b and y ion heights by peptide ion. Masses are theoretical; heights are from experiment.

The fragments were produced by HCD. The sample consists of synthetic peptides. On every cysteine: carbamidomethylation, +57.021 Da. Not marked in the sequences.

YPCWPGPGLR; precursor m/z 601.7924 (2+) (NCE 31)
```text
[175.119,0.040] (y1)
[261.123,0.060] (b2)
[391.719,0.020] (y7^2)
[421.154,0.160] (b3)
[442.277,0.030] (y4)
[471.734,0.020] (y8^2)
[499.299,0.070] (y5)
[520.261,0.420] (y9^2)
[596.352,1.000] (y6)
[607.233,0.070] (b4)
[782.431,0.290] (y7)
[942.461,0.320] (y8)
[1039.514,0.060] (y9)
```

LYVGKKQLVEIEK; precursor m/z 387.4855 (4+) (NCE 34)
```text
[147.113,1.000] (y1)
[276.155,0.724] (y2)
[277.155,0.500] (b2)
[376.223,0.017] (b3)
[389.239,0.448] (y3)
[391.240,0.017] (y10^3)
[409.250,0.034] (b7^2)
[424.262,0.103] (y11^3)
[424.596,0.034] (b11^3)
[478.617,0.017] (y12^3)
[493.798,0.138] (y8^2)
[518.282,0.517] (y4)
[557.845,0.052] (y9^2)
[586.356,0.362] (y10^2)
[617.350,0.155] (y5)
[635.890,0.155] (y11^2)
[636.390,0.121] (b11^2)
[730.435,0.121] (y6)
[817.493,0.052] (b7)
[858.493,0.103] (y7)
[986.588,0.086] (y8)
```

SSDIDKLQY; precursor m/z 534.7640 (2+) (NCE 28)
```text
[175.071,0.810] (b2)
[182.081,0.950] (y1)
[290.098,0.820] (b3)
[310.140,0.150] (y2)
[380.198,0.030] (b7^2)
[390.219,0.030] (y6^2)
[403.182,0.150] (b4)
[423.224,0.070] (y3)
[444.227,0.090] (b8^2)
[447.732,0.010] (y7^2)
[491.248,0.030] (y8^2)
[518.209,0.130] (b5)
[551.319,0.160] (y4)
[646.304,0.110] (b6)
[666.346,1.000] (y5)
[759.388,0.430] (b7)
[779.430,0.490] (y6)
[887.447,0.460] (b8)
[894.457,0.800] (y7)
[981.489,0.070] (y8)
```

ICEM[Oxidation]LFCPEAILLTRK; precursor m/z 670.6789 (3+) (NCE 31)
```text
[147.113,0.040] (y1)
[274.122,0.300] (b2)
[303.214,0.040] (y2)
[315.719,0.060] (y5^2)
[372.261,0.050] (y6^2)
[403.165,0.110] (b3)
[404.262,0.200] (y3)
[407.779,0.050] (y7^2)
[517.346,0.430] (y4)
[520.827,0.400] (y9^2)
[550.200,0.280] (b4)
[600.842,0.280] (y10^2)
[630.430,0.730] (y5)
[663.284,0.200] (b5)
[674.376,0.150] (y11^2)
[730.918,0.110] (y12^2)
[743.514,0.400] (y6)
[804.436,0.160] (y13^2)
[810.352,0.150] (b6)
[814.551,0.450] (y7)
[868.957,0.210] (y14^2)
[943.594,0.130] (y8)
[948.973,0.150] (y15^2)
[970.383,0.140] (b7)
[1040.646,1.000] (y9)
[1196.479,0.010] (b9)
[1200.677,0.300] (y10)
[1267.516,0.030] (b10)
[1347.745,0.110] (y11)
[1460.829,0.040] (y12)
```

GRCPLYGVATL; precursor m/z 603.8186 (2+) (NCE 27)
```text
[132.102,0.220] (y1)
[233.150,0.600] (y2)
[304.187,0.140] (y3)
[452.229,0.210] (b8^2)
[487.747,0.400] (b9^2)
[538.271,0.320] (b10^2)
[584.297,0.150] (b5)
[747.361,0.250] (b6)
[804.382,0.270] (b7)
[903.451,0.730] (b8)
[974.488,1.000] (b9)
[1075.535,0.160] (b10)
```